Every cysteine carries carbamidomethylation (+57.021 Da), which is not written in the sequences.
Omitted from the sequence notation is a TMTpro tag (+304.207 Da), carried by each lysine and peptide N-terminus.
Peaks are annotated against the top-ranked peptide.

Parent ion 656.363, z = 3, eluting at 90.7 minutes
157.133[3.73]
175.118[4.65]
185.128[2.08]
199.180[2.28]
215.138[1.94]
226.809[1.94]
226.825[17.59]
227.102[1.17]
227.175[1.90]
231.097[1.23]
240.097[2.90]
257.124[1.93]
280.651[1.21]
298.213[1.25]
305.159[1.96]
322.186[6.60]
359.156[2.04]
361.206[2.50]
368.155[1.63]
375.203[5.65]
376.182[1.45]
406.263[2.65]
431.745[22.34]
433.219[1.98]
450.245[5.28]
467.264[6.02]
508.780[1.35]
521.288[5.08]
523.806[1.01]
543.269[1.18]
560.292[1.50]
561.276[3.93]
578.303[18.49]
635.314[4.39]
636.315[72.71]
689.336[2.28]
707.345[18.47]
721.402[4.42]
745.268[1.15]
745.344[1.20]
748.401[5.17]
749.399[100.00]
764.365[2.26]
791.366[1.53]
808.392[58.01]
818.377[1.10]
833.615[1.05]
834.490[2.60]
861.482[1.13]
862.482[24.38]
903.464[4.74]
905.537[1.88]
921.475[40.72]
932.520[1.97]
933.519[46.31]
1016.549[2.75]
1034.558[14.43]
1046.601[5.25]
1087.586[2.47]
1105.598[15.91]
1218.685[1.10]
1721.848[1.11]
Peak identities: 157.133 = internal-LA-CO | 175.118 = y1+ | 185.128 = internal-LA | 199.180 = internal-IL-CO | 215.138 = internal-LT | 227.175 = internal-IL | 231.097 = internal-TE | 257.124 = internal-QQ | 298.213 = internal-ILA | 305.159 = y2-NH3+ | 322.186 = y2+ | 359.156 = internal-TEQ | 406.263 = b1+ | 433.219 = y3-NH3+ | 450.245 = y3+ | 508.780 = y8-H2O++ | 521.288 = b2+ | 560.292 = y4-H2O+ | 561.276 = y4-NH3+ | 578.303 = y4+ | 636.315 = b3+ | 689.336 = y5-H2O+ | 707.345 = y5+ | 721.402 = a4+ | 749.399 = b4+ | 791.366 = y6-NH3+ | 808.392 = y6+ | 834.490 = a5+ | 862.482 = b5+ | 903.464 = y7-H2O+ | 921.475 = y7+ | 933.519 = b6+ | 1016.549 = y8-H2O+ | 1034.558 = y8+ | 1046.601 = b7+ | 1087.586 = y9-H2O+ | 1105.598 = y9+ | 1218.685 = y10+
Proposed peptide: TDDILAILTEQQFR (confidence 99%)
Elemental formula: C81[13C]7H144N20[15N]2O28
Calculated mass: 1966.0696 Da
Explained intensity: 85%
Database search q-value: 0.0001
Neutral mass: 1966.067 Da
Residues whose order the peaks leave open: none

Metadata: Enzyme used for proteolysis: trypsin. Instrument | Orbitrap Fusion Lumos.